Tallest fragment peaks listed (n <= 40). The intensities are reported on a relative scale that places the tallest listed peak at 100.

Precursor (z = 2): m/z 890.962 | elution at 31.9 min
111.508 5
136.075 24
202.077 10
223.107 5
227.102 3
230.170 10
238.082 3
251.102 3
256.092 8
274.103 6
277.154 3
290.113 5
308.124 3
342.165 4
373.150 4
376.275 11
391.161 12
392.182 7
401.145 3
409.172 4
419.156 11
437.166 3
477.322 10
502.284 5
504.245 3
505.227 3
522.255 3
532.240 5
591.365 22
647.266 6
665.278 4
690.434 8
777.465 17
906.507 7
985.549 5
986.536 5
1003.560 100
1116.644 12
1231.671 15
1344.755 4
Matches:
* EGSYLDLPESVNTK[TMT6plex]: secure
Modifications: a TMT 6/10/11-plex tag on K14
Molecular formula: C75[13C]4H126N17[15N]O28
Matched intensity: 87%
Bond coverage: 11 of 13
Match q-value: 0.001
Measured neutral mass: 1779.909 Da
Stretches of unproven order: E1-S3
Fragment assignments: 136.075 (imm(Y)); 223.107 (int SY-CO); 227.102 (int PE); 230.170 (cleaved tag); 251.102 (int SY); 256.092 (b3-H2O); 274.103 (b3); 277.154 (int YL); 290.113 (int GSY-H2O); 308.124 (int GSY); 376.275 (y1); 392.182 (int YLD); 409.172 (a4); 419.156 (b4-H2O); 437.166 (b4); 477.322 (y2); 502.284 (y7^2); 532.240 (b5-H2O); 591.365 (y3); 647.266 (b6-H2O); 665.278 (b6); 690.434 (y4); 777.465 (y5); 906.507 (y6); 985.549 (y7-H2O); 986.536 (y7-NH3); 1003.560 (y7); 1116.644 (y8); 1231.671 (y9); 1344.755 (y10)

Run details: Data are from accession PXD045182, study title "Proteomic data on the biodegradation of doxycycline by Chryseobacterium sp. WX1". The analysed material came from Chryseobacterium sp. P567. Conditions of this sample: strain: WX1; material: cells; time: 24 h; medium: doxycycline degradation medium. Proteins were cut into peptides with trypsin. Acquisition: HCD on Orbitrap Exploris 480.